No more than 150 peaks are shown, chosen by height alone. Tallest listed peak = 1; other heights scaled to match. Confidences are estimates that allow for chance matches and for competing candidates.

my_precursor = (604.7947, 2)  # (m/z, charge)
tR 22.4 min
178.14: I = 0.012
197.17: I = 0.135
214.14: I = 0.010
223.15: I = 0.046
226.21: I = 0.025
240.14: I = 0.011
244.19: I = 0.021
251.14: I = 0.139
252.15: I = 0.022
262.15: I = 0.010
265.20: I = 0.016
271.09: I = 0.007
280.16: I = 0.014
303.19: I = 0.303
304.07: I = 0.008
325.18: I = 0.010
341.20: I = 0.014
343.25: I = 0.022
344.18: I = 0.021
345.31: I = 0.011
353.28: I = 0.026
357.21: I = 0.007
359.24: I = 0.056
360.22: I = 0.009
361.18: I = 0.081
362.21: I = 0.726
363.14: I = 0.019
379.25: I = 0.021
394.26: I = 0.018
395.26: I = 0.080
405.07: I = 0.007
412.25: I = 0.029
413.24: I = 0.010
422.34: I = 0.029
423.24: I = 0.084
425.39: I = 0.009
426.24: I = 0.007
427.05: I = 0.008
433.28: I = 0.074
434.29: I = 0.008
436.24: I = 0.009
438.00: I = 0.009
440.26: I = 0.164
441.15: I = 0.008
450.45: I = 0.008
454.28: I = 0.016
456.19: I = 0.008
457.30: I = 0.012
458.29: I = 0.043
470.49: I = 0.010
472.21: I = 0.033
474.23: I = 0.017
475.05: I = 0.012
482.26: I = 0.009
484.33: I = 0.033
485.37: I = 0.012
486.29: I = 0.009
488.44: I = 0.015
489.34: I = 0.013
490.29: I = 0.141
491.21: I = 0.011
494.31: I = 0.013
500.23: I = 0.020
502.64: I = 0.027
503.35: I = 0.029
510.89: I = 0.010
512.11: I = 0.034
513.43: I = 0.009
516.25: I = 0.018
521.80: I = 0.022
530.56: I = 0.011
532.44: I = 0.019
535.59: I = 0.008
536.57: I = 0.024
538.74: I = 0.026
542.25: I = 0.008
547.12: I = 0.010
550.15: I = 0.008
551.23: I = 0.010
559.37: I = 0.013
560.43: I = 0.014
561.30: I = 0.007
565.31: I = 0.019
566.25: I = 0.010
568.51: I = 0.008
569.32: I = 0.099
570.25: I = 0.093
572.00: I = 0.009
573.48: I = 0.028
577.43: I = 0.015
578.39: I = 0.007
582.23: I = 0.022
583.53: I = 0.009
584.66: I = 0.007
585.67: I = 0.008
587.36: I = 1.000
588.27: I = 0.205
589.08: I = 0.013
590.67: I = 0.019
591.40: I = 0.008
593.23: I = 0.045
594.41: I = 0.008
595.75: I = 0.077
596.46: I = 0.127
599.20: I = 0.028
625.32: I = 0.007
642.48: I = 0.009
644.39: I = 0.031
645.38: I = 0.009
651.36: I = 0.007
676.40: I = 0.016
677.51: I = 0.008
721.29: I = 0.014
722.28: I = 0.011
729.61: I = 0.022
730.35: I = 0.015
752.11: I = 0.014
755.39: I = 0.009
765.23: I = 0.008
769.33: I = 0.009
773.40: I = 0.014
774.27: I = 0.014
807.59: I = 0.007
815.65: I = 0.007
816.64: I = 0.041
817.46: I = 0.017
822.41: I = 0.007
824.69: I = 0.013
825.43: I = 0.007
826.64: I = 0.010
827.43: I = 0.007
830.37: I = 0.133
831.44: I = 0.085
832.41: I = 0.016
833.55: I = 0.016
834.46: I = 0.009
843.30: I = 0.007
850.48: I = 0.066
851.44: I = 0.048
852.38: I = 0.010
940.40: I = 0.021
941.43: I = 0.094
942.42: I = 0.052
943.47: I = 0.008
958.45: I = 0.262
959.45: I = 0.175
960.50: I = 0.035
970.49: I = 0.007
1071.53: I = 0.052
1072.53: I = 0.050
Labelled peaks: 223.15 a2 | 244.19 y2-H2O | 251.14 b2 | 359.24 y3 | 360.22 y3 iso1 | 361.18 b3-H2O | 362.21 b3-NH3 | 363.14 b3-NH3 iso1 | 379.25 b3 | 595.75 prec-H2O²⁺ | 644.39 y5 | 645.38 y5 iso1 | 830.37 y7 | 831.44 y7 iso1 | 850.48 b7 | 940.40 y8-H2O | 941.43 y8-NH3 | 942.42 y8-NH3 iso1 | 958.45 y8 | 959.45 y8 iso1 | 1071.53 y9
Best hit: HLQGEREPGW, 99%
Chemical formula: C53H77N17O16 | Theoretical neutral mass: 1207.5734 Da | Intensity explained: 34% | Bonds covered: 5 of 9 | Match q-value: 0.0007 | Source protein: Cholesteryl ester transfer protein (CETP, P11597) | Residues: 170-179 | Observed mass: 1207.575 Da

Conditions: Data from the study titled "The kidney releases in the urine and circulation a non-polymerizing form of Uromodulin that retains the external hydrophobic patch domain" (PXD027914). The specimen is from Homo sapiens. Conditions of this sample: method: Orbitrap Fusion Lumos, chymotrypsin digest, CID. Digestion: chymotrypsin. The data were collected using CID fragmentation. Fragments were measured at unit resolution, so match them within 0.5 m/z.